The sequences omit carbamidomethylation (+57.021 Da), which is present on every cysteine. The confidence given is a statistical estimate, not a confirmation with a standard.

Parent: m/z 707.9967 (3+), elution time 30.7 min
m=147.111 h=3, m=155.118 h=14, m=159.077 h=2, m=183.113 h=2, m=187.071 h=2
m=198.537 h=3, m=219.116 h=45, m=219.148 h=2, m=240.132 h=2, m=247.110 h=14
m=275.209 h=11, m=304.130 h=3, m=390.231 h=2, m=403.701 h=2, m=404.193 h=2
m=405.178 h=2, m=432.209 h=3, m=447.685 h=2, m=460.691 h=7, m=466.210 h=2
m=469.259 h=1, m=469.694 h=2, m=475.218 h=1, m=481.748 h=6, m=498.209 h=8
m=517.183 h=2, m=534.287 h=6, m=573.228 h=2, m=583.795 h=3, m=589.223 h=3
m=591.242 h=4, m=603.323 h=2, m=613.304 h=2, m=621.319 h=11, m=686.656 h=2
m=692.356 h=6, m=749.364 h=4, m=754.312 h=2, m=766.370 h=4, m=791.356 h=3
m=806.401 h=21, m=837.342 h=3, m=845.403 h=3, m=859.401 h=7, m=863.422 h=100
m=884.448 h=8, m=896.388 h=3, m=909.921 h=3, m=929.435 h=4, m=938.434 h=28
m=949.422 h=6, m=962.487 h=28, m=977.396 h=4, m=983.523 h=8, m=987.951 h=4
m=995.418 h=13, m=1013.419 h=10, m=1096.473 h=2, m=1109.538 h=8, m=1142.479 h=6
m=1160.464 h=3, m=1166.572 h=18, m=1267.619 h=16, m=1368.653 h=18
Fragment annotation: 147.111: y1, 275.209: y2, 390.231: y3, 534.287: y5, 621.319: y6, 692.356: y7, 749.364: y8, 806.401: y9, 403.701: y9++, 863.422: y10, 432.209: y10++, 962.487: y11, 481.748: y11++, 1109.538: y12, 1166.572: y13, 583.795: y13++, 1267.619: y14, 1368.653: y15, 766.370: y16++, 859.401: y18++, 909.921: y19++, 938.434: y20++, 247.110: b2, 304.130: b3, 405.178: b4, 591.242: b6, 754.312: b7, 1013.419: b10, 845.403: y10-H2O, 929.435: y20-H2O++, 183.113: b2-CH4SO, 240.132: b3-CH4SO, 573.228: b6-H2O, 791.356: b8-CH4SO, 837.342: b8-H2O, 949.422: b10-CH4SO, 995.418: b10-H2O, 1142.479: b11-H2O, 219.116: a2, 686.656: prec-CH4SO+++, 159.077: int(GT), 187.071: int(GE)
Candidates, best first:
- M[Oxidation]VGTGEYTTGFVGGGASGSDKK, 99%
Molecular formula: C89H140N24O34S; Monoisotopic mass: 2120.9684 Da; Matched intensity: 84%; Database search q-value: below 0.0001; Source protein: Gfo/Idh/MocA-like oxidoreductase N-terminal domain-containing protein (SMACR_06595, A0A8S8ZXE7); Residues: 9-30

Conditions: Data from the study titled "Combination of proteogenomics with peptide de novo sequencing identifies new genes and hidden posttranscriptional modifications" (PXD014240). This sample is of Sordaria macrospora origin. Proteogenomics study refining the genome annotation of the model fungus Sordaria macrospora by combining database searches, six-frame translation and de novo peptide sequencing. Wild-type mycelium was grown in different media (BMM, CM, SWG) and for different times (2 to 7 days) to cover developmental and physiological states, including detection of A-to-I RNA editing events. The sample: strain: R19027 (wild type); genotype: wild type; genome: PRJNA391581; material: mycelium; time: 7 days; medium: BMM liquid medium; method: trypsin digestion, pH 8. The enzyme used for digestion was trypsin.